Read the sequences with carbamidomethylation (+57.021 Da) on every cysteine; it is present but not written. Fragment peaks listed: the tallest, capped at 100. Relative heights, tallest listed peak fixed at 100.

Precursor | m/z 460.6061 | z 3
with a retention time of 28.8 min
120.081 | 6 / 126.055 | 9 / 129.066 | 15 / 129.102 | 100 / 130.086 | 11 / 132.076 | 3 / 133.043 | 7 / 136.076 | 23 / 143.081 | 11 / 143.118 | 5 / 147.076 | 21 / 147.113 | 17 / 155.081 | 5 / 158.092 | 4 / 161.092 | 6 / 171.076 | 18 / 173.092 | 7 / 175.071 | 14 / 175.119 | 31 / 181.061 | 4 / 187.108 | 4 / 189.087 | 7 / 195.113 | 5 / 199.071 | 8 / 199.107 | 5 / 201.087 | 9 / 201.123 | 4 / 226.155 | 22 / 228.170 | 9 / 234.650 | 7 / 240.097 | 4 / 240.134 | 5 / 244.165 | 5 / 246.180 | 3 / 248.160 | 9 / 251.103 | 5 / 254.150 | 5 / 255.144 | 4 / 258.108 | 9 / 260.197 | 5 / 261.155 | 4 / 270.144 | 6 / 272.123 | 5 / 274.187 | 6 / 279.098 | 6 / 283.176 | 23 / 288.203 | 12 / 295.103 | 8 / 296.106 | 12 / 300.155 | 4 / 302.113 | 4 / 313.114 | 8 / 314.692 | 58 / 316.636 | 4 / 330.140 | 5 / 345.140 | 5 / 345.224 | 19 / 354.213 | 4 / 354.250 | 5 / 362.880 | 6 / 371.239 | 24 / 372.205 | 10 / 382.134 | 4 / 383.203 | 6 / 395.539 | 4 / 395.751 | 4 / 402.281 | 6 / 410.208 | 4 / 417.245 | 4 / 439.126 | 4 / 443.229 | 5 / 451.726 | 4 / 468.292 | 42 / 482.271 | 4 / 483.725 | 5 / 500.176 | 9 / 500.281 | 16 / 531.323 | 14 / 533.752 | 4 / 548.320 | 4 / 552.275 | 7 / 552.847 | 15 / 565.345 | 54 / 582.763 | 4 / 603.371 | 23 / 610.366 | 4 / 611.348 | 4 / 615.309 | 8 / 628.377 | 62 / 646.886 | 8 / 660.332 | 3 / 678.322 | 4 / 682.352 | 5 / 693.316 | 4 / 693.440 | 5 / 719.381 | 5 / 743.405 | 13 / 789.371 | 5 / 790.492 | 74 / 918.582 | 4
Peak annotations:
m/z 175.119: y1 +R
m/z 274.187: y2 +V
m/z 371.239: y3 +P
m/z 468.292: y4 +P
m/z 234.650: y4++
m/z 565.345: y5 +P
m/z 283.176: y5++
m/z 693.440: y6 +K
m/z 790.492: y7 +P
m/z 395.751: y7++
m/z 918.582: y8 +K
m/z 552.847: y10++ +SV
m/z 603.371: y11++ +T
m/z 646.886: y12++ +S
m/z 175.071: b2 +SS
m/z 158.092: y1-NH3
m/z 354.213: y3-NH3
m/z 548.320: y5-NH3
m/z 258.108: b3-H2O
m/z 345.140: b4-H2O
m/z 147.076: a2
m/z 354.250: int(KPK)
Likeliest peptide: SSTSVKPKPPPVR
Estimated probability: 0.99
Also possible: -
Molecular formula: C61H106N18O18; Precursor error: +2.3 ppm; Matched intensity: 34%; Bond coverage: 11 of 12; Taxon: Homo sapiens; Order not fixed by the main ion series: S4-V5

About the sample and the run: The analysed material came from Homo sapiens. Conditions of this sample: clinical group: histologically normal; time: fetal; material: liver; extract: basic reversed-phase peptide fractionation; method: basic reversed-phase fractionation, LTQ Orbitrap Elite; fraction: 18. Fragmentation was done with HCD.